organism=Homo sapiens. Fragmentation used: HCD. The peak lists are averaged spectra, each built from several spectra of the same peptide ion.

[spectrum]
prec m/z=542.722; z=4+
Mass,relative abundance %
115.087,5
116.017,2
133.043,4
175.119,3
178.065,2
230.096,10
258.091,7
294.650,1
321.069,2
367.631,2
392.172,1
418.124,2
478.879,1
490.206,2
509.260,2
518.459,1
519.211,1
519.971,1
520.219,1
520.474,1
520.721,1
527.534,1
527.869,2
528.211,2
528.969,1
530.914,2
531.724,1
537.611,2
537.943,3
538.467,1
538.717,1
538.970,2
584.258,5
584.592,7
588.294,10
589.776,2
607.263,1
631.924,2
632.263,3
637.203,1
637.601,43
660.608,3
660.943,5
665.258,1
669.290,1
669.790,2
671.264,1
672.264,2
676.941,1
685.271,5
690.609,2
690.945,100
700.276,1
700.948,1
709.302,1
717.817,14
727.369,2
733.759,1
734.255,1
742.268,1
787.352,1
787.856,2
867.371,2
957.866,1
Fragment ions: y1 +R 175.119 | y3 +C(cam)G 392.172 | y5 +PV 588.294 | y5++ 294.650 | y8++ +C(cam)LR 509.260 | y10++ +C(cam)C(cam) 669.290 | y11++ +P 717.817 | y11+++ 478.879 | y12+++ +R 530.914 | y13+++ +C(cam) 584.258 | y14+++ +C(cam) 637.601 | y15+++ +C(cam) 690.945 | y15++++ 518.459 | b2 +PC(cam) 258.091 | b3 +C(cam) 418.124 | b5 +C(cam)R 734.255 | b5++ 367.631 | b11+++ 527.534 | b15+++ 665.258 | y6-NH3 727.369 | y11-NH3++ 709.302 | y12-NH3++ 787.352 | y13-NH3++ 867.371 | a2 230.096 | precursor-NH3++++ 538.467 | internal-C(cam)C(cam) 321.069 | internal-C(cam)C(cam)C(cam)R 637.203 | Imm-C(cam) 133.043 | precursor-NH3++++ 13C 538.717 | precursor-NH3++++ 13C2 538.970 | y13+++ 13C 584.592 | y10++ 13C 669.790 | y12-NH3++ 13C 787.856
Proposed peptide: PC(cam)C(cam)C(cam)RPC(cam)C(cam)C(cam)LRPVC(cam)GR
Conf.: almost certain, 99%
Other candidates: nothing close
Formula: C81H138N32O24S7; Calculated mass: 2166.8607 Da; Backbone bonds with an ion: 10 of 15; Species: Homo sapiens; Order not fixed by the main ion series: C9-R11, P12-V13, C14-G15